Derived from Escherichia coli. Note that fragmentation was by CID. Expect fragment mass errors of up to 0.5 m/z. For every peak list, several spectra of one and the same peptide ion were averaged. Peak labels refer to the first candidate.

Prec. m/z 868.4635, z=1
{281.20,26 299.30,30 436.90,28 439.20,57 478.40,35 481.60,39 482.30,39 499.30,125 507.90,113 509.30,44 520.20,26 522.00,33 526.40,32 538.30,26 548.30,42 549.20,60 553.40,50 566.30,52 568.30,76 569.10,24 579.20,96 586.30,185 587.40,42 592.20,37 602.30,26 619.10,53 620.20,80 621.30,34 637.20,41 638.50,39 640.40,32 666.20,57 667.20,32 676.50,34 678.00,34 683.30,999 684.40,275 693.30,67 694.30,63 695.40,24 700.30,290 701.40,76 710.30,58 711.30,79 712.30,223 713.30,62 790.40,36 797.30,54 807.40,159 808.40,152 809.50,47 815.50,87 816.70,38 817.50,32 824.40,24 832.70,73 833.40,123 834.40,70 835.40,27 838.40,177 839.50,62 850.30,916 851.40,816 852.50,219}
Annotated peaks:
499.30	y5+
586.30	y6+ +S
700.30	y7+ +N
683.30	y7-NH3+
850.30	prec-H2O+
587.40	y6+ 13C
684.40	y7-NH3+ 13C
701.40	y7+ 13C
Sequence: APNSPVAGR [99%]
Modifications: none
Chemical formula: C36H61N13O12
Theoretical neutral mass: 867.4563 Da
From protein: Phosphate acetyltransferase (pta, P0A9M8)